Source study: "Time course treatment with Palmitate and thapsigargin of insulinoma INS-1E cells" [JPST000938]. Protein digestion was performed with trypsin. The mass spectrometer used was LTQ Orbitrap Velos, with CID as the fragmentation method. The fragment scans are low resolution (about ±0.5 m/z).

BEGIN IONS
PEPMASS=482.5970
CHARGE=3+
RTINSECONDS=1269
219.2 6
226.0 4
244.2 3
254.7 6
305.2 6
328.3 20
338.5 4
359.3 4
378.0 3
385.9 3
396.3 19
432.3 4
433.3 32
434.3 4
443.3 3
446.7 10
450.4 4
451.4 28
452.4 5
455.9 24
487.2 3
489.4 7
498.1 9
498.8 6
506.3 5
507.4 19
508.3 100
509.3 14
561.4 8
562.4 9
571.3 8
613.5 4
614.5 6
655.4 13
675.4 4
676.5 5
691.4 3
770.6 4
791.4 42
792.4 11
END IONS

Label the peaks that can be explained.
y2++ (254.7), y3++ (328.3), y4++ (385.9), b4++ (396.3), b1+ (433.3), y5++ (443.3), y1+ (451.4), y1+ isotope (452.4), b6++ or y6-H2O++ (498.1), y6++ (507.4), y2+ (508.3), y2+ isotope (509.3), b2+ (561.4), y3+ (655.4), b3+ (676.5), y4+ (770.6), b4+ (791.4), b4+ isotope (792.4)

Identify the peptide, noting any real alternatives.
[iTRAQ8plex]-QQDDFGK[iTRAQ8plex] (prob. 99%)

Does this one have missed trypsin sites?
Zero.